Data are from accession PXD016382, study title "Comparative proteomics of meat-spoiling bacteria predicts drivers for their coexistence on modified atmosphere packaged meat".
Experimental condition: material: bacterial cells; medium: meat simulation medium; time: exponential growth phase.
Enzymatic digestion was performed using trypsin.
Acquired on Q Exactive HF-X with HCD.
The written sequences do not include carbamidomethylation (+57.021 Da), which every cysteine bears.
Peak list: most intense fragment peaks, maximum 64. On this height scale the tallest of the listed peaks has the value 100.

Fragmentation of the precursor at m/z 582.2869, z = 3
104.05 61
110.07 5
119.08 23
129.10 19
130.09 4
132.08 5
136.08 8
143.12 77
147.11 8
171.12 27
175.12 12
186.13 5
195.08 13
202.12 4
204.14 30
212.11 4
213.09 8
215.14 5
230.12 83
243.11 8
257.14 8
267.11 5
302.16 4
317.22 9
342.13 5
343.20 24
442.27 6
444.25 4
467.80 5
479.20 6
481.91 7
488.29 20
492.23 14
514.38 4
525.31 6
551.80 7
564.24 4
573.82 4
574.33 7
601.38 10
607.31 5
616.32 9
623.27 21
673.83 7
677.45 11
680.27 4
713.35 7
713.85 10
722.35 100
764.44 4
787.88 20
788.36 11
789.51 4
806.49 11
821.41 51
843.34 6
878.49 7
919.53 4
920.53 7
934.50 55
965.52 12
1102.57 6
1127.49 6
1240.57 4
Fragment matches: [(147.11, "y1"), (204.14, "y2"), (317.22, "y3"), (488.29, "y5"), (601.38, "y6"), (764.44, "y7"), (878.49, "y8"), (965.52, "y9"), (1102.57, "y10"), (551.80, "y10 2+"), (616.32, "y11 2+"), (673.83, "y12 2+"), (722.35, "y13 2+"), (481.91, "y13 3+"), (787.88, "y14 2+"), (171.12, "b2"), (302.16, "b3"), (129.10, "y1-H2O"), (130.09, "y1-NH3"), (186.13, "y2-H2O"), (607.31, "y11-H2O 2+"), (713.35, "y13-H2O 2+"), (713.85, "y13-NH3 2+"), (564.24, "b10-NH3 2+"), (143.12, "a2"), (213.09, "int. PD"), (267.11, "int. EH"), (342.13, "int. PDE"), (479.20, "int. PDEH"), (680.27, "int. PDEHSN"), (104.05, "Imm-M"), (110.07, "Imm-H"), (136.08, "Imm-Y")]
Top hit: GIMPDEHSNYLGNIGK
Confidence: 90%
Monoisotopic mass: 1743.8250 Da; Error: +7.9 ppm; Explained intensity: 55%; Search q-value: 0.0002; Observed mass: 1743.839 Da; Residues the ladder does not order: G1-I2, G12-N13
Probable second peptide in the scan: TQIVVMGMER (2+), giving y1 175.12, b2 230.12, b3 343.20, b4 442.27, y4 492.23, y5 623.27, y7 821.41, y8 934.50